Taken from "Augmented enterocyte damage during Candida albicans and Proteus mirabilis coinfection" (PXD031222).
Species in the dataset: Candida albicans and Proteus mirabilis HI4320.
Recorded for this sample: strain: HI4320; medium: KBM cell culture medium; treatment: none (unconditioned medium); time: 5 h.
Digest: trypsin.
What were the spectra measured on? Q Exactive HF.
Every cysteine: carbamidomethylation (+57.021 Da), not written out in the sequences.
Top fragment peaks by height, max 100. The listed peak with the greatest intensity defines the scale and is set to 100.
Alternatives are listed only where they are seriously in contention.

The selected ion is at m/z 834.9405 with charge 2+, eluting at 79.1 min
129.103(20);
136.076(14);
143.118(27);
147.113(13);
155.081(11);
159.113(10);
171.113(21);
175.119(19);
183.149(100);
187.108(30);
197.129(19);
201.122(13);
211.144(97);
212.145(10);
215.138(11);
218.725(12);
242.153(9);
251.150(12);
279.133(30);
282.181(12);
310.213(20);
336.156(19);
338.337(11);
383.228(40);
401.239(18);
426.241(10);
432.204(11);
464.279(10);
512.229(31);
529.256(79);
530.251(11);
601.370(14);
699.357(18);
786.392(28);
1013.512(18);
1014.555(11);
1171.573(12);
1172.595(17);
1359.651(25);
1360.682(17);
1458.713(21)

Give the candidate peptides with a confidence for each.
PLVSTSANLSGLPPCR (prob. 0.99)

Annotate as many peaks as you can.
m/z 175.119: y1 +R
m/z 432.204: y3 +PC
m/z 529.256: y4 +P
m/z 699.357: y6 +GL
m/z 786.392: y7 +S
m/z 1013.512: y9 +NL
m/z 1171.573: y11 +SA
m/z 1359.651: y13 +ST
m/z 1458.713: y14 +V
m/z 211.144: b2 +PL
m/z 310.213: b3 +V
m/z 512.229: y4-NH3
m/z 183.149: a2
m/z 143.118: internal GL-CO
m/z 159.113: internal VS-CO
m/z 171.113: internal GL
m/z 187.108: internal VS
m/z 201.122: internal LS
m/z 401.239: internal LVST

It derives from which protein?
Threonylcarbamoyl-AMP synthase (tsaC, B4F1M0, Proteus mirabilis), residues 133 to 148.

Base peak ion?
You are looking at a2 at m/z 183.149, which corresponds to the first 2 residues (PL), charge 1+, minus CO.

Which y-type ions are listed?
y1, y3, y4, y6, y7, y9, y11, y13 and y14.